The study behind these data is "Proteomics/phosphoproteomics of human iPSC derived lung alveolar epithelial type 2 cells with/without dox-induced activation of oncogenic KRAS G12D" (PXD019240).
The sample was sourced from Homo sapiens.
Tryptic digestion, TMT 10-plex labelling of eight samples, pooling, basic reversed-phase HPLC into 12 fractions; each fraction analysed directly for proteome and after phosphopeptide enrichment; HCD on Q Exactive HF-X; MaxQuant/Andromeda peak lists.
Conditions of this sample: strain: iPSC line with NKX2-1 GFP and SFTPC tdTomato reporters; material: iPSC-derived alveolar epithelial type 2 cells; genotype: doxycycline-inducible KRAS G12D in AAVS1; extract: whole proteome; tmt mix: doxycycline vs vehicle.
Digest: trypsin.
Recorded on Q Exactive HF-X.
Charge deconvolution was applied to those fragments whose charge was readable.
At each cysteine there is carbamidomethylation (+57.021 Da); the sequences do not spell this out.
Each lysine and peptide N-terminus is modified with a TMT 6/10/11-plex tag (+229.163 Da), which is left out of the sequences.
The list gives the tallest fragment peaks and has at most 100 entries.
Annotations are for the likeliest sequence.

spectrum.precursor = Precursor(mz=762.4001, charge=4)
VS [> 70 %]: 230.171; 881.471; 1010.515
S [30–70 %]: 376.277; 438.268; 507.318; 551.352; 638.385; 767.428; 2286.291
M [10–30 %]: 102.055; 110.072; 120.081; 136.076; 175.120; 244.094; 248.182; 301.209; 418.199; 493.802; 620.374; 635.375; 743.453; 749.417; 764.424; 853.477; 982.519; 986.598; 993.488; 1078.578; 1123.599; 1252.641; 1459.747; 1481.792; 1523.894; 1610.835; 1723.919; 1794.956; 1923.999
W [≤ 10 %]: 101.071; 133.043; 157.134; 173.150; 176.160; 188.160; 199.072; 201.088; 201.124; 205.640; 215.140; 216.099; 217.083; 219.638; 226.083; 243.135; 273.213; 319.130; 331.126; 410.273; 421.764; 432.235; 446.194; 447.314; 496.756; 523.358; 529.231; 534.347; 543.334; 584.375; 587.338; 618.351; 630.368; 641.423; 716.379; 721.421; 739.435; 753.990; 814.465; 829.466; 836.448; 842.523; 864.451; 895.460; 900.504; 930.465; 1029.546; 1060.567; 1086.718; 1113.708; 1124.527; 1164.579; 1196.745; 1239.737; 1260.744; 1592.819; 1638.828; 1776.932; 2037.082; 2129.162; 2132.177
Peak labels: b(7) at 1010.515, cleaved tag at 230.171, b(6) at 881.471, b(2) at 438.268, y(1) at 376.277, b(4) at 638.385, b(3) at 551.352, b(5) at 767.428, y(2) at 507.318, y(11) at 1794.956, y(12) at 1923.999, a(7) at 982.519, H immonium at 110.072, y(9) at 1610.835, b(4)-H2O at 620.374, b(5)-H2O at 749.417, E immonium at 102.055, b(1) at 301.209, y(10) at 1723.919, y(8) at 1481.792, b(8) at 1123.599, b(7)-NH3 at 993.488, y(3) at 635.375, y(4) at 764.424, internal-EN at 244.094, b(9) at 1252.641, a(6) at 853.477, a(2) at 410.273, y(5) at 895.460, a(3) at 523.358, internal-EN-H2O at 226.083, internal-EKND at 716.379, internal-EL at 243.135, a(5) at 739.435, b(6)-NH3 at 864.451, y(9)-H2O at 1592.819, b(2)^2 at 219.638, y(3)-NH3 at 618.351, b(7)-H2O^2 at 496.756, b(6)-H2O^2 at 432.235, internal-EL-CO at 215.140, internal-SE at 217.083, Q immonium at 101.071, a(1) at 273.213, internal-KND at 587.338, internal-EA at 201.088, internal-SEN at 331.126, internal-LS at 201.124, y(7) at 1124.527, internal-EN-CO at 216.099, y(11)-H2O at 1776.932, internal-SE-H2O at 199.072
Sequence: AHLSENELEALEKNDMEQMK, 0.99
Theoretical neutral mass: 3045.5720 Da; Precursor error: -0.2 ppm; Explained intensity: 69%; Bonds covered: 18 of 19; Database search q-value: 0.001; Protein match: RNA-binding protein 10 (RBM10, P98175); Protein's organism: Homo sapiens; Neutral mass: 3045.571 Da